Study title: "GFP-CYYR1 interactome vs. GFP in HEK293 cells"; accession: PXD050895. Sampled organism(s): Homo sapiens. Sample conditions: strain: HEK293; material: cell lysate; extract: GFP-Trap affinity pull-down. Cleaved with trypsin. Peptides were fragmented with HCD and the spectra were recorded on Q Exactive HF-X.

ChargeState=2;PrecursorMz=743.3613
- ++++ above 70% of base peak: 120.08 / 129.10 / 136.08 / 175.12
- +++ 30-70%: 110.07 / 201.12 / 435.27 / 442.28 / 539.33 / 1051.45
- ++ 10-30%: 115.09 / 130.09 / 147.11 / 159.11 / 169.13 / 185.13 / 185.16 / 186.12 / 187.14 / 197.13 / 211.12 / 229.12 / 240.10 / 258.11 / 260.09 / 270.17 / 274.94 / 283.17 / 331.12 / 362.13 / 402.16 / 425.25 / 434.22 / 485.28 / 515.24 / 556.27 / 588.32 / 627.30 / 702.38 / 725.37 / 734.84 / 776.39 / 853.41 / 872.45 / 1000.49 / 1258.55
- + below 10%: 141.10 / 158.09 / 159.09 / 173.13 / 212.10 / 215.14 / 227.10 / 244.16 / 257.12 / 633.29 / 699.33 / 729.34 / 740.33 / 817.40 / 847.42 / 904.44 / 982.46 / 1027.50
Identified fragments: [(175.12, "y1"), (435.27, "y3"), (740.33, "y6"), (853.41, "y7"), (982.46, "y8"), (556.27, "y9++"), (1258.55, "y10"), (633.29, "b5"), (1051.45, "b9"), (158.09, "y1-NH3"), (699.33, "y11-NH3++"), (211.12, "b2-NH3"), (729.34, "b6-NH3"), (734.84, "precursor-NH3++"), (120.08, "imm F")]
Proposed peptide: ARFEELCSDLFR
ID confidence: secure, 99%
Mods: none
Molecular formula: C65H100N18O20S
Theoretical neutral mass: 1484.7082 Da
Matched intensity: 30%
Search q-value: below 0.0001
Order taken from the database: A1-R2, C7-D9, L10-F11
Likely interfering peptide: SGDAAIVDM[+15.9949]VPGKPM[+15.9949]CVESFSDYPPLGR [z=4] - b3 260.09, b4 331.12, b5 402.16, y4 442.28, b6 515.24, y5 539.33, y6 702.38, y8 904.44